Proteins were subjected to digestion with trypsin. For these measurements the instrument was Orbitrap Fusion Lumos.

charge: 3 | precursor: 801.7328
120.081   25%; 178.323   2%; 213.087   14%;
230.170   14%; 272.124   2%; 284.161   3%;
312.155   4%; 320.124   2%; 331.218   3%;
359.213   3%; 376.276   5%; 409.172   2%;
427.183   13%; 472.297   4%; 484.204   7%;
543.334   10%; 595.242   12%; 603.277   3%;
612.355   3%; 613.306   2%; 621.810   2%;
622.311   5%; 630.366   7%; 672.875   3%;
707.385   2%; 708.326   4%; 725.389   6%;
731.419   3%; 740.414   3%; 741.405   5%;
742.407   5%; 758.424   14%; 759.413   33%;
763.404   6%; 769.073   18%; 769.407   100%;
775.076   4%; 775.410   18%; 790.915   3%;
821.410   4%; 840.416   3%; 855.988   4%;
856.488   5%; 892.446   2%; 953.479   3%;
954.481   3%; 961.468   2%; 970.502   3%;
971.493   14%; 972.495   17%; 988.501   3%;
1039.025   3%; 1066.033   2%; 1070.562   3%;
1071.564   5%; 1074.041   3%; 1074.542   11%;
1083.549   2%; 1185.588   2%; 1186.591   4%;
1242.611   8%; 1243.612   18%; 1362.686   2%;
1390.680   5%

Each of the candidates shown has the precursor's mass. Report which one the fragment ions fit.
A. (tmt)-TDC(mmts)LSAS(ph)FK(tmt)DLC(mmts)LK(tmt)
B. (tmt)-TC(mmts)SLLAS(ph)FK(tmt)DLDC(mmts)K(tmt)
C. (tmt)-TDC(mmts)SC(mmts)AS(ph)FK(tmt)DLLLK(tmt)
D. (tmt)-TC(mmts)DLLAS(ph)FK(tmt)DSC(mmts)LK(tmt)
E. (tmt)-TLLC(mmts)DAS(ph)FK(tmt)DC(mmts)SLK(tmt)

D, sequence (tmt)-TC(mmts)DLLAS(ph)FK(tmt)DSC(mmts)LK(tmt). Per candidate, the matched b and y ions number 6 for A, 2 for B, 3 for C, 9 for D and 7 for E.

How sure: almost certain, 99%
Fragment assignments: {"imm(F)": 120.081, "tag ion": 230.170, "b1+": 331.218, "y1+": 376.276, "b3+": 595.242, "y7++": 672.875, "y4-H2O+": 707.385, "b4+": 708.326, "y4+": 725.389, "precursor-H3PO4+++": 769.073, "b10-H3PO4++": 790.915, "b5+": 821.410, "y5+": 840.416, "y11-H3PO4++": 855.988, "y11-H3PO4++ isotope": 856.488, "b6+": 892.446, "y12-H2O++": 953.479, "b7-H3PO4+": 961.468}